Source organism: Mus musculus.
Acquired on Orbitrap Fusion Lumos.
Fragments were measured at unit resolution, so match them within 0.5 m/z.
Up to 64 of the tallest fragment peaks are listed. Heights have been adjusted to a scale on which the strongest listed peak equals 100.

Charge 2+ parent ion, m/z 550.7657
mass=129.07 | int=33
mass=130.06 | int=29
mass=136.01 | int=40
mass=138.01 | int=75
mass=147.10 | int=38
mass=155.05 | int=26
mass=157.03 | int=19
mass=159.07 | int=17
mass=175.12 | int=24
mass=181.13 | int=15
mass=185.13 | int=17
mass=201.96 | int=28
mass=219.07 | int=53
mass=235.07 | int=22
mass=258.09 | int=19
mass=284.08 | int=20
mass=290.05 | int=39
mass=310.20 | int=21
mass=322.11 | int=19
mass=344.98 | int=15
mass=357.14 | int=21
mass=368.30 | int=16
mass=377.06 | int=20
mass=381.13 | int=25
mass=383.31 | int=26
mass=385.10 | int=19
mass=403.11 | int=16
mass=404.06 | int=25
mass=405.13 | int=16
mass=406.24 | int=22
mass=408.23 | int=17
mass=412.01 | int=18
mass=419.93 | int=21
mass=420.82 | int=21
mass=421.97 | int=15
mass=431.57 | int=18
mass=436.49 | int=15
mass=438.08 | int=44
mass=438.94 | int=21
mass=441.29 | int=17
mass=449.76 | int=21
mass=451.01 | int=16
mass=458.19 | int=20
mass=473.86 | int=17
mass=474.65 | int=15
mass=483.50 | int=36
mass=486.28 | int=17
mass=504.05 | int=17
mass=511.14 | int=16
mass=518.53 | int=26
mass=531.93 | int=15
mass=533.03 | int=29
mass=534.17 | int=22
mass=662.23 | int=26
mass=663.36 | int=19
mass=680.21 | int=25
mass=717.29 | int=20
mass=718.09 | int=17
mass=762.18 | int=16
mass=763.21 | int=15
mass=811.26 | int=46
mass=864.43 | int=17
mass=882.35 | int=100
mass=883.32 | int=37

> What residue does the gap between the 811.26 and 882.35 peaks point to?
They sit 71.09 apart, and that matches alanine (A) (residue mass 71.04).

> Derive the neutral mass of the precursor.
Applying (m/z − 1.00728) × 2 yields 1099.517 Da.

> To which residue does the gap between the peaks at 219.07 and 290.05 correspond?
Gap 70.98: alanine (A), residue mass 71.04.

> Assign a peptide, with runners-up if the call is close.
AM[Oxidation]AMELGPHK - 0.99

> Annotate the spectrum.
147.10 is y1, 284.08 is y2, 381.13 is y3, 438.08 is y4, 680.21 is y6, 811.26 is y7, 406.24 is y7(2+), 882.35 is y8, 219.07 is b2, 290.05 is b3, 129.07 is y1-18, 403.11 is b4-18, 883.32 is y8 isotope

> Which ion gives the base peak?
m/z 882.35 is y8: the last 8 residues (AMELGPHK), charge 1+.